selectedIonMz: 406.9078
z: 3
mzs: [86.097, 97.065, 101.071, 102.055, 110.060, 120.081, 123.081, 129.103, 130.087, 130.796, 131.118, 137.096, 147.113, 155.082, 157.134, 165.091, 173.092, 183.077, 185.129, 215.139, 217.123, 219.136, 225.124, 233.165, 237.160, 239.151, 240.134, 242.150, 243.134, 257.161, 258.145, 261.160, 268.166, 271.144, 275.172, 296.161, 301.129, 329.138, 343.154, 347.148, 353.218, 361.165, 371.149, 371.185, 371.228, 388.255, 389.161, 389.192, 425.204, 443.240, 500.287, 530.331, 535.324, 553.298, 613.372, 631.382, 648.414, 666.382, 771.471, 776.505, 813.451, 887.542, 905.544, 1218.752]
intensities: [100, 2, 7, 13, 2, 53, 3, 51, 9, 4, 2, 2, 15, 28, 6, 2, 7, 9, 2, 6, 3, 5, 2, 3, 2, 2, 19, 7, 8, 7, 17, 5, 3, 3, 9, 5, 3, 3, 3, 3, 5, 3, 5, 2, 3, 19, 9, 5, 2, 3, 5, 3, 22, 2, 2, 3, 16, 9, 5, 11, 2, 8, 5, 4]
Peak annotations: 147.11 (y1), 275.17 (y2), 388.26 (y3), 535.32 (y4), 268.17 (y4 2+), 648.41 (y5), 776.51 (y6), 905.54 (y7), 129.10 (y1-H2O), 130.09 (y1-NH3), 257.16 (y2-H2O), 258.15 (y2-NH3), 371.23 (y3-NH3), 631.38 (y5-NH3), 887.54 (y7-H2O), 183.08 (b2-H2O), 296.16 (b3-H2O), 425.20 (b4-H2O), 553.30 (b5-H2O), 666.38 (b6-H2O), 813.45 (b7-H2O), 102.06 (a1), 173.09 (a2), 157.13 (internal-AL-CO), 185.13 (internal-AL), 215.14 (internal-LE-CO), 225.12 (internal-LE-H2O), 233.17 (internal-LF-CO), 242.15 (internal-LQ), 243.13 (internal-LE), 261.16 (internal-LF), 86.10 (L/I immonium), 101.07 (Q immonium), 120.08 (F immonium)
Potential peptides: {"EALEKLFLQK": 0.99}
Molecular formula: C57H95N13O16
Theoretical neutral mass: 1217.7020 Da
Mass error: -0.3 ppm
Bonds covered: 7 of 9
Protein match: Bromodomain-containing protein 4 (BRD4, O60885)
Protein positions: 151-160
Taxon: Homo sapiens

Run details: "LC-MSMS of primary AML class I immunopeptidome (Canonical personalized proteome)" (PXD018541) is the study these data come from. Sample from Homo sapiens. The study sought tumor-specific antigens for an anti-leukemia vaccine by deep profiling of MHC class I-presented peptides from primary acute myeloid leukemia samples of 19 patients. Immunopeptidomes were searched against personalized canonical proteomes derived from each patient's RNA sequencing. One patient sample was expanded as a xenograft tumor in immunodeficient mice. Sample conditions: material: leukemic blasts; clinical group: acute myeloid leukemia; extract: MHC class I peptides. No protease was added before measurement. The peptides were measured on Q Exactive HF.